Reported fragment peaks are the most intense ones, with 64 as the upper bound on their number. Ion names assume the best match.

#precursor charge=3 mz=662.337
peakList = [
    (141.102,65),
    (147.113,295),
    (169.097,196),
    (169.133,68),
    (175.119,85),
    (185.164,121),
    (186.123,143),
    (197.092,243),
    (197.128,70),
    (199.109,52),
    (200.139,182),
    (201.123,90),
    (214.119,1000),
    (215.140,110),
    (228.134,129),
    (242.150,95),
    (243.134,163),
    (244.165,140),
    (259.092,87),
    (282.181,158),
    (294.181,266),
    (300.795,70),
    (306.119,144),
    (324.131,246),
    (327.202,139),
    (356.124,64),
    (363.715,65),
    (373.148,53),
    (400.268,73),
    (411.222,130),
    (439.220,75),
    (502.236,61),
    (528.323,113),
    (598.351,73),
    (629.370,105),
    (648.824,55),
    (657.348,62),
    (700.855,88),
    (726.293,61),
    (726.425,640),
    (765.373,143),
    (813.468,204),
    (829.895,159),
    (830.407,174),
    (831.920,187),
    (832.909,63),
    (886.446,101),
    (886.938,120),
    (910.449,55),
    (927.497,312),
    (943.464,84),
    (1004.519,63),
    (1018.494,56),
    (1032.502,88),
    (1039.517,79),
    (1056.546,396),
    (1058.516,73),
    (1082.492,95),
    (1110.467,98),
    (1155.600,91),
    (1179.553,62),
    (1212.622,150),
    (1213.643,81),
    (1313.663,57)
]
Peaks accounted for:
147.113,y1 +K
244.165,y2 +P
400.268,y3 +R
528.323,y5 +GA
629.370,y6 +T
726.425,y7 +P
363.715,y7^2
813.468,y8 +S
927.497,y9 +N
1056.546,y10 +E
1155.600,y11 +V
1212.622,y12 +G
1313.663,y13 +T
657.348,y13^2
700.855,y14^2 +S
765.373,y15^2 +E
829.895,y16^2 +E
886.446,y17^2 +L
943.464,y18^2 +N
214.119,b2 +VN
327.202,b3 +L
1058.516,b10
1039.517,y10-NH3
648.824,y13-NH3^2
197.092,b2-NH3
439.220,b4-NH3
186.123,a2
199.109,PT internal
200.139,NL-CO internal
215.140,LE-CO internal
228.134,NL internal
243.134,LE internal
259.092,EE internal
Match: VNLEESTGVENSPTGARPK
Conf.: confident
Mods: none
Elemental formula: C82H137N25O32
Calculated monoisotopic mass: 1983.9861 Da
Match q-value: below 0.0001
From protein: Sec1 family domain-containing protein 1 (Scfd1, Q62991)
Location: 287-305
Measured neutral mass: 1983.989 Da

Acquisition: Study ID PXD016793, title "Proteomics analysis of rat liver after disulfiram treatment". Source organism: Rattus norvegicus. Sample details: strain: Sprague-Dawley; material: liver; treatment: none (standard diet alone); dose: 0 mg/kg body weight; medium: standard diet; time: 12 weeks. Protease for the digest: trypsin. Fragmentation by HCD; spectra measured on Q Exactive.